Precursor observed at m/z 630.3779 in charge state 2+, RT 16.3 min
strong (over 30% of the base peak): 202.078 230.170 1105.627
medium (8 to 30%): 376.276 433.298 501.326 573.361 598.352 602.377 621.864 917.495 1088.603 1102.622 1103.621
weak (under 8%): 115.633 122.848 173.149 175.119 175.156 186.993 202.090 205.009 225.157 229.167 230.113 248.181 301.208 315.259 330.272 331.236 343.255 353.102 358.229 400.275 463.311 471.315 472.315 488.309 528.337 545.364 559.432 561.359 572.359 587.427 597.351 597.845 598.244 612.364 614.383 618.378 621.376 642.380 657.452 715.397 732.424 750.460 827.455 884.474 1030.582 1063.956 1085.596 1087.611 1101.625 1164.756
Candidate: (tmt)-LGQNGQGK(tmt) - 0.99
PTMs: a TMT 6/10/11-plex tag on the N-terminus and a TMT 6/10/11-plex tag on K8 | Chemical formula: C48[13C]8H96N14[15N]2O16 | Theoretical neutral mass: 1258.7399 Da | Bond coverage: 7 of 7 | Measured neutral mass: 1258.741 Da
Explained peaks: tag ion 230.170 | a1 315.259 | b1 343.255 | y1 376.276 | b2 400.275 | y2 433.298 | b3 528.337 | y3 561.359 | a4 614.383 | y4 618.378 | precursor-H2O 2+ 621.376 | precursor-NH3 2+ 621.864 | b4 642.380 | y5-NH3 715.397 | y5 732.424 | b6 827.455 | b7 884.474 | y7 917.495

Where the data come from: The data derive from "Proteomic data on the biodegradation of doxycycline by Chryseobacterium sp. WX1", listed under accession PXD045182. The origin of the sample is Chryseobacterium sp. P567. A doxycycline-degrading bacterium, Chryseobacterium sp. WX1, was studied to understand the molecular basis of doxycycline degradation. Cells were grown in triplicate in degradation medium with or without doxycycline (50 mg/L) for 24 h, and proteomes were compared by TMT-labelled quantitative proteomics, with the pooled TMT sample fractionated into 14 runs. The sample: strain: WX1; material: cells; time: 24 h; medium: doxycycline degradation medium. Proteolytic enzyme: trypsin. The spectra come from Orbitrap Exploris 480, and fragmentation was by HCD.